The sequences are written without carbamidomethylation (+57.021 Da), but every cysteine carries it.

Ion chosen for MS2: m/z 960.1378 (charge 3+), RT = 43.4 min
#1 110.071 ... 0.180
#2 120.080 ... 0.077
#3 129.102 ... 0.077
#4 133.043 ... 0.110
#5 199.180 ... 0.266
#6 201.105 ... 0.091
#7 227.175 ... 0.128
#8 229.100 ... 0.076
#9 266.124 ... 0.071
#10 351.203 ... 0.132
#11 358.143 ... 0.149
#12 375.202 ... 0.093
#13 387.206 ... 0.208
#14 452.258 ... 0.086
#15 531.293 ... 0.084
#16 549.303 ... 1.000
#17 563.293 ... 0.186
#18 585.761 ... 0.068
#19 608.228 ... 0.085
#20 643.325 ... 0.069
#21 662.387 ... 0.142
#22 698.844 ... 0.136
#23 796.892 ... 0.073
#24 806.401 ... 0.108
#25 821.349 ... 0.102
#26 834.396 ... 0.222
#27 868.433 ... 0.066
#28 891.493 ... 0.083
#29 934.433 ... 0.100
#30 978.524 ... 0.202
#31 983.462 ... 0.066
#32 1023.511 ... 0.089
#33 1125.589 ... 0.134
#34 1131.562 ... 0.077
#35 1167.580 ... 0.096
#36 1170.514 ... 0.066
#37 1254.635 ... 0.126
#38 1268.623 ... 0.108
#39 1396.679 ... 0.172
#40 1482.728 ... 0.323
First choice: ILCFYHPVTHQPMEFSTQIPTGFK
Reliability: 99%
Mods: only the fixed ones
Elemental formula: C134H196N32O35S2
Calculated mass: 2877.3982 Da
Precursor error: -2.3 ppm
Share of listed intensity explained: 84%
Cleavages seen: 13 of 23
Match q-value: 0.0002
Peptide ends: one end was not made by the enzyme
Order not shown by the fragments: F4-H6, P7-T9, P12-M13, T17-Q18, P20-T21, G22-K24
Marked peaks: Imm-H 110.07, Imm-F 120.08, y1-H2O+ 129.10, Imm-C(cam) 133.04, a2+ 199.18, internal PM-CO 201.11, b2+ 227.18, internal PM 229.10, internal HQ 266.12, y3+ 351.20, internal PME 358.14, b3+ 387.21, y5-H2O+ 531.29, y5+ 549.30, internal PVTHQ 563.29, internal CFYH 608.23, y6+ 662.39, b11++ 698.84, y14-H2O++ 796.89, a6+ 806.40, b6+ 834.40, y8+ 891.49, y9+ 978.52, y10+ 1125.59, b9+ 1131.56, y11+ 1254.64, b10+ 1268.62, b11+ 1396.68, y13+ 1482.73

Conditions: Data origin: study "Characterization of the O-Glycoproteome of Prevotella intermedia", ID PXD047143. Species: Prevotella intermedia ATCC 25611 = DSM 20706. Protease used: trypsin. Instrument and fragmentation method: Orbitrap Fusion Lumos, HCD.